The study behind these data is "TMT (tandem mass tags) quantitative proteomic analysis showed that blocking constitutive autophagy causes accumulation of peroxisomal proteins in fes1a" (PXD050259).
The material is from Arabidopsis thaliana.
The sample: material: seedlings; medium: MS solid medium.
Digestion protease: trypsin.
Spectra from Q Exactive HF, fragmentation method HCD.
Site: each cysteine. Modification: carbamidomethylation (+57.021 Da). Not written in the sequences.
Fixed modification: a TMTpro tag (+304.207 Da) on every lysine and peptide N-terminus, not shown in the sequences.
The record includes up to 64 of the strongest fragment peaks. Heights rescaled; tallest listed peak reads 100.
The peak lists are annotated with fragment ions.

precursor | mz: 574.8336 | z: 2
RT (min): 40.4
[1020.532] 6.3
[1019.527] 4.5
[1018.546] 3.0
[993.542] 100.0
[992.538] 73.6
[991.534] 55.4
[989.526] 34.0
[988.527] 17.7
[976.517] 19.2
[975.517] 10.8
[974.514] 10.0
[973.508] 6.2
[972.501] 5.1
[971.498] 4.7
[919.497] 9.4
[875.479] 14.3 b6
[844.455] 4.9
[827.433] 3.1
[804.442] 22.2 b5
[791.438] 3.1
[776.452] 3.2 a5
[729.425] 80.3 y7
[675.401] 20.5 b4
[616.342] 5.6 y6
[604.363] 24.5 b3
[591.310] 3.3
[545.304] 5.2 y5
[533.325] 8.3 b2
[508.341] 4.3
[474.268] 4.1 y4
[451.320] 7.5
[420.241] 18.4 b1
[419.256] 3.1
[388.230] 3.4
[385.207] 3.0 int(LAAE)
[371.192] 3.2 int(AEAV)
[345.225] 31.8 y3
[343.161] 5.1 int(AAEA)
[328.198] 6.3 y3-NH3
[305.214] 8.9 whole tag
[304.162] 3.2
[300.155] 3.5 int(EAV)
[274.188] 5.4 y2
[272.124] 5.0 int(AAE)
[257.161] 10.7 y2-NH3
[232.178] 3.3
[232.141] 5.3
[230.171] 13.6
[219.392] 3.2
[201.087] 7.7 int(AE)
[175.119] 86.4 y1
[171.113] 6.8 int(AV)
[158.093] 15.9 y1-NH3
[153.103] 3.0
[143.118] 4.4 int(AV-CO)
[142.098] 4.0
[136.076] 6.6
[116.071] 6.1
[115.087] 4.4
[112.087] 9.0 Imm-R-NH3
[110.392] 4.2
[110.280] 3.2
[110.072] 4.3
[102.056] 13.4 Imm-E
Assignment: DLAAEAVR, 99%
PTMs: only the fixed ones; Chemical formula: C43[13C]7H86N12[15N]2O16; Monoisotopic mass: 1147.6522 Da; Error: +0.4 ppm; Matched intensity: 49%; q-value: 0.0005; Neutral mass: 1147.653 Da; Residues whose order the peaks leave open: none